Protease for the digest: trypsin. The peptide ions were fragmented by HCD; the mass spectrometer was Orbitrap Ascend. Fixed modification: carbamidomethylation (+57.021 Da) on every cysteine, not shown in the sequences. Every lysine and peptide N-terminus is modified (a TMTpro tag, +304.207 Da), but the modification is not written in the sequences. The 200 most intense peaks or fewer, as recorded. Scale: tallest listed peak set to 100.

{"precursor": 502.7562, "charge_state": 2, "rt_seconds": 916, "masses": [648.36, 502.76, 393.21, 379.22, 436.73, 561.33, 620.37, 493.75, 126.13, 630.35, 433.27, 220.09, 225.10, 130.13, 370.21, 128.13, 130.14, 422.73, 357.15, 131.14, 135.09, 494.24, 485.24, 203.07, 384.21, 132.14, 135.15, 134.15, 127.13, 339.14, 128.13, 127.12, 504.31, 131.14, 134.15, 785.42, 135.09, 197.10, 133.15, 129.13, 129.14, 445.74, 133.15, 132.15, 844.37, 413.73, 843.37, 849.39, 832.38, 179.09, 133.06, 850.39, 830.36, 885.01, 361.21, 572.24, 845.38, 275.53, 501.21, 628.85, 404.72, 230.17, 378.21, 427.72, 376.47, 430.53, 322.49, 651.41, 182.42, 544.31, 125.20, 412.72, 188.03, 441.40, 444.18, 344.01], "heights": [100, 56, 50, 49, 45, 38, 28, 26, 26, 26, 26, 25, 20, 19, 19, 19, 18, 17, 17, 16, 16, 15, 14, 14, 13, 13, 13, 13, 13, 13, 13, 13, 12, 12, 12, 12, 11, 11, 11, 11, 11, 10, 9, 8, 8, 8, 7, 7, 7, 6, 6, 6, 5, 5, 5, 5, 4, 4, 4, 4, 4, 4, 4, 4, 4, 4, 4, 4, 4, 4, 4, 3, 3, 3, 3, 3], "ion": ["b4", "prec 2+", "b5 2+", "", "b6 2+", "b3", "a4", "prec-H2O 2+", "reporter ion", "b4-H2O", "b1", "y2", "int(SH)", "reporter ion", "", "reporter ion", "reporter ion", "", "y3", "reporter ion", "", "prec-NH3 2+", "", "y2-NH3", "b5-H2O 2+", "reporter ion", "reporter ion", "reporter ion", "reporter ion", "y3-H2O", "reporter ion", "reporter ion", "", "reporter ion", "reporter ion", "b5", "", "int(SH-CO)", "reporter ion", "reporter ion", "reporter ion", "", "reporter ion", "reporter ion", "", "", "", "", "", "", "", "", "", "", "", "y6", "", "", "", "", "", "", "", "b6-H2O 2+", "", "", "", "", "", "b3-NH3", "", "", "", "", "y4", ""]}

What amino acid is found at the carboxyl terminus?
The residue is asparagine (N).

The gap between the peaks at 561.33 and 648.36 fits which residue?
The gap equals 87.03 and corresponds to serine (S), which has a residue mass of 87.03.

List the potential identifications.
1. QAGSHSN 95%

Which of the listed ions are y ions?
y2, y3, y4 and y6.

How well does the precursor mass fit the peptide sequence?
Calculated m/z 502.7577 implies an error of -2.9 ppm.